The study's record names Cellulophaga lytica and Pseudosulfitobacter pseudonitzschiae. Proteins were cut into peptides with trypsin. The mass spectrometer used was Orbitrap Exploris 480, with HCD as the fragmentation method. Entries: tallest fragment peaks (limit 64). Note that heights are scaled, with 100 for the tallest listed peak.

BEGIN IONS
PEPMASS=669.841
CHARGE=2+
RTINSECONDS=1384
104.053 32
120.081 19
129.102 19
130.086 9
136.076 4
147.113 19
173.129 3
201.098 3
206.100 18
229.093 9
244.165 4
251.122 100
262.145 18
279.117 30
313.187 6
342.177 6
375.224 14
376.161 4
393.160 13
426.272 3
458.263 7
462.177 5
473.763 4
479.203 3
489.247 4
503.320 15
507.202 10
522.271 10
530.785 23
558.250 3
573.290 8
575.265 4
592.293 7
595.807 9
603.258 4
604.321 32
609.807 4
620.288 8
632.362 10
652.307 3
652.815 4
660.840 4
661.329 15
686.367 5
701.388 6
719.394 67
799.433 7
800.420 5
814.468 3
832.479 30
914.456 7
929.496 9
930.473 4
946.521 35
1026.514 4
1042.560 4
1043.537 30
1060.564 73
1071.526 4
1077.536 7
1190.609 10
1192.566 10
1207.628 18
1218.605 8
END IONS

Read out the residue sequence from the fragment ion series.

Converting the precursor at m/z 669.841 (2+) to neutral mass gives 1337.667 Da.

y ions read from the C-terminal end; the starting point is water plus a proton (19.018):
y1 147.113: +128.095 = K
y3 375.224: +228.111 = a gap that fits D + L/I, or E + V, or M + P (order open)
y4 503.320: +128.096 = K
y5 632.362: +129.042 = E
y6 719.394: +87.032 = S
y7 832.479: +113.085 = L/I
y8 946.521: +114.042 = N
y9 1060.564: +114.043 = N
y10 1207.628: +147.064 = F
MH+ minus the last y ion: 131.05 = M

From the N-terminus, the b series, with one proton (1.007) as its origin:
b2 279.117: +278.110 = a gap that fits D + Y, or F + M (order open)
b3 393.160: +114.043 = N
b4 507.202: +114.042 = N
b5 620.288: +113.086 = L/I
b ion 1077.536: +457.248 = a gap, left open
b ion 1192.566: +115.030 = D
Last b ion to MH+ minus water: 128.10 = K

The complement of y 375.224 lies 113.08 from b 1077.536: L/I

The matched peptide reads MFNNLSEKLDK and has a calculated mass of 1337.665 Da. The mass differences alone cannot distinguish L from I.

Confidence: 99%
Fragment annotation:
m/z 104.05: imm M
m/z 120.08: imm F
m/z 129.10: y1-H2O+
m/z 130.09: y1-NH3+
m/z 147.11: y1+
m/z 201.10: internal NN-CO
m/z 229.09: internal NN
m/z 251.12: a2+
m/z 279.12: b2+
m/z 342.18: internal NNL
m/z 375.22: y3+
m/z 376.16: internal FNN
m/z 393.16: b3+
m/z 458.26: internal LSEK
m/z 473.76: y8++
m/z 489.25: internal FNNL
m/z 503.32: y4+
m/z 507.20: b4+
m/z 522.27: y9-NH3++
m/z 530.79: y9++
m/z 592.29: a5+
m/z 595.81: y10-NH3++
m/z 603.26: b5-NH3+
m/z 604.32: y10++
m/z 620.29: b5+
m/z 632.36: y5+
m/z 660.84: p-H2O++
m/z 661.33: p-NH3++
m/z 701.39: y6-H2O+
m/z 719.39: y6+
m/z 814.47: y7-H2O+
m/z 832.48: y7+
m/z 929.50: y8-NH3+
m/z 946.52: y8+
m/z 1042.56: y9-H2O+
m/z 1043.54: y9-NH3+
m/z 1060.56: y9+
m/z 1077.54: b9+
m/z 1190.61: y10-NH3+
m/z 1192.57: b10+
m/z 1207.63: y10+